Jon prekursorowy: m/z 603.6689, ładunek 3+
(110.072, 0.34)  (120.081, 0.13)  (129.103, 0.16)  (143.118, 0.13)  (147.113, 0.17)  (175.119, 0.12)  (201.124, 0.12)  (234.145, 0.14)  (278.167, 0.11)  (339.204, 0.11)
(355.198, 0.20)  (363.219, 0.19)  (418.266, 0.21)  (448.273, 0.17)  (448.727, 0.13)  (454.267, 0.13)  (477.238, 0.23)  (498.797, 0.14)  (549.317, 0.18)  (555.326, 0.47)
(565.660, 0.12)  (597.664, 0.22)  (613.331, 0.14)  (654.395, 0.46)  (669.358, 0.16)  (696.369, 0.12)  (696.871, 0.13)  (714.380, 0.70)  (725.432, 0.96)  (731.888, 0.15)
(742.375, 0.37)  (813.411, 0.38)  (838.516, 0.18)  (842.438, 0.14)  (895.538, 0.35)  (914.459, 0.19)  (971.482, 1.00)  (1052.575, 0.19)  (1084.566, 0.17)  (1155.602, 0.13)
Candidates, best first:
- DLRDIEATGIAVHALSK - 0.99
Mods: none
Molecular formula: C78H133N23O26
Calculated monoisotopic mass: 1807.9792 Da
Precursor mass error: +3.1 ppm
Intensity explained: 84%
Cleavages seen: 12 of 16
Taxon: Homo sapiens
Order not fixed by the main ion series: D1-I5
Assigned peaks:
147.113	y1
234.145	y2
418.266	y4
555.326	y5
278.167	y5^2
654.395	y6
725.432	y7
363.219	y7^2
838.516	y8
895.538	y9
448.273	y9^2
498.797	y10^2
613.331	b5
742.375	b6
813.411	b7
914.459	b8
971.482	b9
1084.566	b10
1155.602	b11
696.369	b13^2
731.888	b14^2
129.103	y1-H2O
448.727	b8-H2O^2
477.238	b9-H2O^2
201.124	a2
714.380	a6
597.664	precursor-H2O^3
110.072	H immonium
696.871	b13^2+i

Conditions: The analysed material came from Homo sapiens. Recorded for this sample: strain: U2OS; material: cells; method: Q Exactive HF; fraction: F4. Digestion protease: trypsin. Which fragmentation method? HCD.